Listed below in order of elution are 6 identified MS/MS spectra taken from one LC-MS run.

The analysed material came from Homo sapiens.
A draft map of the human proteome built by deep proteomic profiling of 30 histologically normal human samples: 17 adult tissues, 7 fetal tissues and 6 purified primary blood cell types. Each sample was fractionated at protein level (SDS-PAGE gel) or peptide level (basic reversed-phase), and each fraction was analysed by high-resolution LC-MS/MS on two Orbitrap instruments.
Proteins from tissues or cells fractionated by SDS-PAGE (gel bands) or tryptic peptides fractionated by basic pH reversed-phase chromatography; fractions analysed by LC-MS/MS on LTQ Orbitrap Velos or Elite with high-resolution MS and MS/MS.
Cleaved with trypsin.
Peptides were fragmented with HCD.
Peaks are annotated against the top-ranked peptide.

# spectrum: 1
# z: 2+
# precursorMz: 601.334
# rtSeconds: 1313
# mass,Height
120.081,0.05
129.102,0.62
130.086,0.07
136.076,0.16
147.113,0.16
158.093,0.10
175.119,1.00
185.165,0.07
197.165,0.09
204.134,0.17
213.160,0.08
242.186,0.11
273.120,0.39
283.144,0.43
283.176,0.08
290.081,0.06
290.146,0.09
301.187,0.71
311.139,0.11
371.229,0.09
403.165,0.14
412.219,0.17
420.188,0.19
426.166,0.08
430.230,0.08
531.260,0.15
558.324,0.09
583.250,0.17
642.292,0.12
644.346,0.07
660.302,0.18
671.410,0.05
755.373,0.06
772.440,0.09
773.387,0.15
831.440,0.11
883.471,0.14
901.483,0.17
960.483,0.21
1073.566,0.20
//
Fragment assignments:
y1 +K	147.113
y2 +G	204.134
y3 +P	301.187
y4 +E	430.230
y5 +K	558.324
y6 +L	671.410
y7 +C(cam)	831.440
y8 +E	960.483
y9 +L	1073.566
b2 +KL	242.186
b3 +E	371.229
b4 +C(cam)	531.260
b5 +L	644.346
b6 +K	772.440
b7 +E	901.483
y1-H2O	129.102
y1-NH3	130.086
y3-H2O	283.176
y4-H2O	412.219
b7-H2O	883.471
internal LEC(cam)	403.165
Likeliest peptide: KLEC(cam)LKEPGK (firm)

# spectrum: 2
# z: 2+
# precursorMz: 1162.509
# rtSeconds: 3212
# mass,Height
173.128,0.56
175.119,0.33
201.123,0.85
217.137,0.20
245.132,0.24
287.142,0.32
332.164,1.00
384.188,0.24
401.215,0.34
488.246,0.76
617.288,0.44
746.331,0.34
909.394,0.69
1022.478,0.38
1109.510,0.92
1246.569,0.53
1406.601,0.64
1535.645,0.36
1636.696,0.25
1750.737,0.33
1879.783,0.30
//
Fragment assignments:
y1 +R	175.119
y3 +PE	401.215
y4 +S	488.246
y5 +E	617.288
y6 +E	746.331
y7 +Y	909.394
y8 +I	1022.478
y9 +S	1109.510
y10 +H	1246.569
y11 +C(cam)	1406.601
y12 +E	1535.645
y13 +T	1636.696
y14 +N	1750.737
y15 +E	1879.783
b2 +SL	201.123
b3 +M	332.164
y3-NH3	384.188
a2	173.128
internal LM-CO	217.137
internal LM	245.132
Likeliest peptide: SLMLENTEC(cam)HSIYEESPER (firm)

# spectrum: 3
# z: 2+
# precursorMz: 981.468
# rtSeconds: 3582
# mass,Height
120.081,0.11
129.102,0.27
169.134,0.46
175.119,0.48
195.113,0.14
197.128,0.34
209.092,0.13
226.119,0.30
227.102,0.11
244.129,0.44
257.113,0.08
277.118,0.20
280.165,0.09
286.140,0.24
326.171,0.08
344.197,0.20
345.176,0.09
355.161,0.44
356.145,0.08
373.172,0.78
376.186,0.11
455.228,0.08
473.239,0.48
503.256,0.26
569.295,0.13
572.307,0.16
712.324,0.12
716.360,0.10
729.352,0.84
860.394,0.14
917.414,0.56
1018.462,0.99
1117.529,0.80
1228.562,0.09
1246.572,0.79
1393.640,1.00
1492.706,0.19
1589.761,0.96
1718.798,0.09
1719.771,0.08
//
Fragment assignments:
y1 +R	175.119
y4 +NVD	503.256
y6 +PE	729.352
y7 +M	860.394
y8 +G	917.414
y9 +T	1018.462
y10 +V	1117.529
y11 +E	1246.572
y12 +F	1393.640
y13 +V	1492.706
y14 +P	1589.761
y15 +E	1718.798
b2 +DK	244.129
b3 +E	373.172
b5 +PV	569.295
b6 +F	716.360
y6-NH3	712.324
y11-H2O	1228.562
b2-H2O	226.119
b2-NH3	227.102
b3-H2O	355.161
b3-NH3	356.145
a3	345.176
internal PV-CO	169.134
internal PV	197.128
internal FE	277.118
internal EPV	326.171
internal PVF	344.197
internal VFE	376.186
internal EPVF	473.239
internal PVFEV	572.307
imm. F	120.081
Likeliest peptide: DKEPVFEVTGMPENVDR (firm)

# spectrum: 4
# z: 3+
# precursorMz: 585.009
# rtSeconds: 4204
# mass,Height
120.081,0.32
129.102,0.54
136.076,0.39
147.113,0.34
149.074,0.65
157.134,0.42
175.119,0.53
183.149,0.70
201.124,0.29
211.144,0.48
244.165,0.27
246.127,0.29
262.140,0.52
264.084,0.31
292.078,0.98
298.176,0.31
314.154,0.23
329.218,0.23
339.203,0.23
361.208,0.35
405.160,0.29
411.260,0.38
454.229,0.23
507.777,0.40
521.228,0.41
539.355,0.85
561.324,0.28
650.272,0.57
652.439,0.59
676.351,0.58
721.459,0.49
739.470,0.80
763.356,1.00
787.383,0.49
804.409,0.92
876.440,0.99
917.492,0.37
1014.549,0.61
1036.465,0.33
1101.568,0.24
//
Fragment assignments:
y1 +K	147.113
y2 +D	262.140
y3 +V	361.208
y5 +SL	561.324
y6 +D	676.351
y7 +Q	804.409
y8 +L	917.492
y9 +P	1014.549
y9++	507.777
y10 +S	1101.568
b3 +KLS	329.218
b5 +PL	539.355
b6 +L	652.439
b7 +S	739.470
y1-H2O	129.102
y7-NH3	787.383
b7-H2O	721.459
internal PL-CO	183.149
internal LS	201.124
internal PL	211.144
internal LSP	298.176
internal PLQ	339.203
internal LSPL	411.260
internal PLQD	454.229
Likeliest peptide: KLSPLLSPLQDSLVDK (firm)

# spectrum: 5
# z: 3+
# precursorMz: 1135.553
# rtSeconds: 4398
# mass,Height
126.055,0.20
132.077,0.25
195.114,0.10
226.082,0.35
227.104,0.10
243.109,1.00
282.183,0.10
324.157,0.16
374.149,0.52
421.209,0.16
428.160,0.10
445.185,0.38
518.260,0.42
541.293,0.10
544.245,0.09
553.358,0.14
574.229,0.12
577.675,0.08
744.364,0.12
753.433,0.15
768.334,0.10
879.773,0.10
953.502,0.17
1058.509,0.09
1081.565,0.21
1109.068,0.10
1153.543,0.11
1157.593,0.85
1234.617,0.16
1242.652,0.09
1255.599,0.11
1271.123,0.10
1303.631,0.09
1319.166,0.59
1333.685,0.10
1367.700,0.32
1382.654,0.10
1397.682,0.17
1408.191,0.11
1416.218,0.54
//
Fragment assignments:
y4	553.358
y6 +AE	753.433
y9 +QAE	1081.565
y9++	541.293
y20++	1109.068
y21++ +P	1157.593
y24++ +PPE	1319.166
y25++ +P	1367.700
y26++ +P	1416.218
b2 +NQ	243.109
b3 +M	374.149
b4 +A	445.185
b5 +E	574.229
b7 +PP	768.334
b2-NH3	226.082
b4-NH3	428.160
internal PP	195.114
internal EP	227.104
internal EPP	324.157
internal EPPP	421.209
internal PPPPE	518.260
Likeliest peptide: NQMAEPPPPEPPAGPSEVEQQLQAEAEHLRK (good)

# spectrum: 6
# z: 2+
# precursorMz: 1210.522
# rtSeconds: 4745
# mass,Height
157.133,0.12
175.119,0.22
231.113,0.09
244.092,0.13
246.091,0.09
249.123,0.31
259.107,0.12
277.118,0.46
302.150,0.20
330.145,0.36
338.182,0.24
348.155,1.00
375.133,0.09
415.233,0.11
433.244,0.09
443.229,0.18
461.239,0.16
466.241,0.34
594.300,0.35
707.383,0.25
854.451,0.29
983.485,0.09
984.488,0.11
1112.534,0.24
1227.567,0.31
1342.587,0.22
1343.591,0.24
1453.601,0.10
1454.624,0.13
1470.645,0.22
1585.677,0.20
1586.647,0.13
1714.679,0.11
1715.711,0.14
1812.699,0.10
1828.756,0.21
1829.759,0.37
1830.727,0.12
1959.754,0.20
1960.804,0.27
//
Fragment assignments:
y1 +R	175.119
y2 +Y	338.182
y3 +Q	466.241
y4 +Q	594.300
y5 +L	707.383
y6 +F	854.451
y7 +E	983.485
y8 +E	1112.534
y9 +D	1227.567
y10 +D	1342.587
y11 +Q	1470.645
y12 +D	1585.677
y14 +NE	1828.756
b2 +EF	277.118
b3 +A	348.155
b4 +I	461.239
b2-H2O	259.107
b3-H2O	330.145
b4-H2O	443.229
a2	249.123
a4	433.244
internal NE	244.092
internal MN	246.091
internal MNE	375.133
y10 isotope	1343.591
y14 isotope	1829.759
Likeliest peptide: EFAIMNEDQDDEEFLQQYR (firm)